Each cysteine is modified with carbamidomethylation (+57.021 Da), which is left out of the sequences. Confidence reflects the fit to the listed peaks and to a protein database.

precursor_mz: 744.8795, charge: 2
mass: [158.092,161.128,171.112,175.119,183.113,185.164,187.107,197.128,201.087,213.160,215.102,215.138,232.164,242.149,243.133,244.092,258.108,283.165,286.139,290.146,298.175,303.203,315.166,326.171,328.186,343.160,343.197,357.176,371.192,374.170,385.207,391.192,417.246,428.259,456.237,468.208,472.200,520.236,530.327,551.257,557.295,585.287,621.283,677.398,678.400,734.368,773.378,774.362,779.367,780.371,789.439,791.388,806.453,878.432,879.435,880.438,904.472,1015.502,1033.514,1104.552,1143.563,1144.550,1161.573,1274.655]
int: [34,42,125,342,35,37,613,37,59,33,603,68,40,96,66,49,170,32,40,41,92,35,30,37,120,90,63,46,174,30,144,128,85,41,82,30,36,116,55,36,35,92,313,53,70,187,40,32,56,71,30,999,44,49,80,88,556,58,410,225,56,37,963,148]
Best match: DVIGAELGLTETDR (99%)
Elemental formula: C62H105N17O25
Calculated monoisotopic mass: 1487.7468 Da
Precursor error: -1.5 ppm
Matched intensity: 82%
Protein match: Aspartate--tRNA(Asp/Asn) ligase (aspS, Q5LUX6)
Taxon: Ruegeria pomeroyi
Observed mass: 1487.744 Da
Residues the ladder does not order: D1-V2
Fragment ions: 158.09 -> y1-NH3, 171.11 -> int(IG), 175.12 -> y1, 185.16 -> int(VI-CO), 187.11 -> a2, 197.13 -> int(LT-H2O), 201.09 -> int(AE), 213.16 -> int(VI), 215.10 -> b2, 215.14 -> int(LT), 242.15 -> int(IGA), 243.13 -> int(EL), 258.11 -> int(GAE), 290.15 -> y2, 328.19 -> b3, 371.19 -> int(IGAE), 374.17 -> y3-NH3, 385.21 -> b4, 391.19 -> y3, 520.24 -> y4, 557.30 -> a6, 585.29 -> b6, 621.28 -> y5, 734.37 -> y6, 773.38 -> y7-H2O, 774.36 -> y7-NH3, 791.39 -> y7, 904.47 -> y8, 1015.50 -> y9-H2O, 1033.51 -> y9, 1104.55 -> y10, 1143.56 -> y11-H2O, 1144.55 -> y11-NH3, 1161.57 -> y11, 1274.66 -> y12

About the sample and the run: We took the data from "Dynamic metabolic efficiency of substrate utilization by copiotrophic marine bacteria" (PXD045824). Species in the dataset: Alteromonas macleodii and Ruegeria pomeroyi DSS-3. Sample conditions: strain: DSS-3; material: cells; medium: acetate. Digest: trypsin. Data were collected on Orbitrap Fusion.